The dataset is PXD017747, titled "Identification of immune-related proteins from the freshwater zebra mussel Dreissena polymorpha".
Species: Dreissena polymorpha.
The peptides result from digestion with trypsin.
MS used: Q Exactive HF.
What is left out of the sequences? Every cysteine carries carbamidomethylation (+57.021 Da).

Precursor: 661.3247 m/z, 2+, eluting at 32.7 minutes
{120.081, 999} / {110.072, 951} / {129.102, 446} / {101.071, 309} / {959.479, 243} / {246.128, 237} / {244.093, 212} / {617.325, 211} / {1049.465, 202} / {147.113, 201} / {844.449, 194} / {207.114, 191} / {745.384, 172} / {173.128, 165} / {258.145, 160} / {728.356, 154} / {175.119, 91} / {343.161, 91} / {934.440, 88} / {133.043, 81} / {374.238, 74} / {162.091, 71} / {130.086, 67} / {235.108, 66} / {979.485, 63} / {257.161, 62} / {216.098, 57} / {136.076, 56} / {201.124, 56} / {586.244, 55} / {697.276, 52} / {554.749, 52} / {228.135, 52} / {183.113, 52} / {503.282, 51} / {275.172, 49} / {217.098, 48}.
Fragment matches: y1 +K (147.113), y2 +Q (275.172), y3 +V (374.238), y4 +E (503.282), y5 +N (617.325), y6 +Q (745.384), y7 +V (844.449), y8 +D (959.479), b2 +FS (235.108), y1-H2O (129.102), y1-NH3 (130.086), y2-H2O (257.161), y2-NH3 (258.145), y6-NH3 (728.356), b2-H2O (217.098), a2 (207.114), internal SQ (216.098), internal VQ (228.135), internal QD (244.093), internal QDV (343.161), imm Q (101.071), imm F (120.081)
Possible identities:
1. FSQDVQNEVQK [confident, 99%]
Mods: none | Theoretical neutral mass: 1320.6310 Da | Explained intensity: 64% | Bonds covered: 9 of 10 | Source protein: VWFA domain-containing protein (DPMN_006182, A0A9D4MTM5) | Residues: 273-283 | Neutral mass: 1320.635 Da | Order taken from the database: F1-S2